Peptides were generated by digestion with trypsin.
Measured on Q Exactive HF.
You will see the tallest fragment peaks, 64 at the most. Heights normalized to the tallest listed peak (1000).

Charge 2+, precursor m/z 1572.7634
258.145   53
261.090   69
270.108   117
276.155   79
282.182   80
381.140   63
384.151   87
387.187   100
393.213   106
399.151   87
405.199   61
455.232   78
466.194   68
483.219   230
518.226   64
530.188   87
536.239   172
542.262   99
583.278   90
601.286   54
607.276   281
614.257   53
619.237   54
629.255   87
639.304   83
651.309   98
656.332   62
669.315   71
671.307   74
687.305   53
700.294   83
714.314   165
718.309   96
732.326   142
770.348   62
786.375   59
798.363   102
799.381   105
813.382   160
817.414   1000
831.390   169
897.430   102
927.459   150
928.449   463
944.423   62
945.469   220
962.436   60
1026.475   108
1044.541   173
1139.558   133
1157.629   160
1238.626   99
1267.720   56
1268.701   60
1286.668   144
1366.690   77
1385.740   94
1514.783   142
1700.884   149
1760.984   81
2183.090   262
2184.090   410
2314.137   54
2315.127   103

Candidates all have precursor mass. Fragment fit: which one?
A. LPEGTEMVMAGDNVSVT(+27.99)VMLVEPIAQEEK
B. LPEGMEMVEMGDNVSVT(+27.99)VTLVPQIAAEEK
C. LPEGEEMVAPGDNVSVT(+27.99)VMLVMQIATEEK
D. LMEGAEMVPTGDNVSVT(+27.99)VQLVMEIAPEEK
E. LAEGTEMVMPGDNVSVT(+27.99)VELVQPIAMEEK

E. In terms of matched b and y ions, the counts are 6 for A, 2 for B, 2 for C, 6 for D and 18 for E.

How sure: fairly high, 90%
Interpreted peaks:
  276.155 y2 +EK
  405.199 y3 +E
  536.239 y4 +M
  607.276 y5 +A
  817.414 y7 +PI
  945.469 y8 +Q
  1044.541 y9 +V
  1157.629 y10 +L
  1286.668 y11 +E
  1385.740 y12 +V
  1514.783 y13 +T(+27.99)
  1700.884 y15 +SV
  2183.090 y20
  2314.137 y21 +M
  601.286 b6
  732.326 b7 +M
  831.390 b8 +V
  962.436 b9 +M
  258.145 y2-H2O
  387.187 y3-H2O
  518.226 y4-H2O
  927.459 y8-H2O
  928.449 y8-NH3
  583.278 b6-H2O
  714.314 b7-H2O
  813.382 b8-H2O
  944.423 b9-H2O
  261.090 internal-EM
  270.108 internal-PGD
  282.182 internal-PIA
  384.151 internal-PGDN
  483.219 internal-PGDNV
  542.262 internal-PIAME
  671.307 internal-PIAMEE
  2184.090 y20 isotope
  2315.127 y21 isotope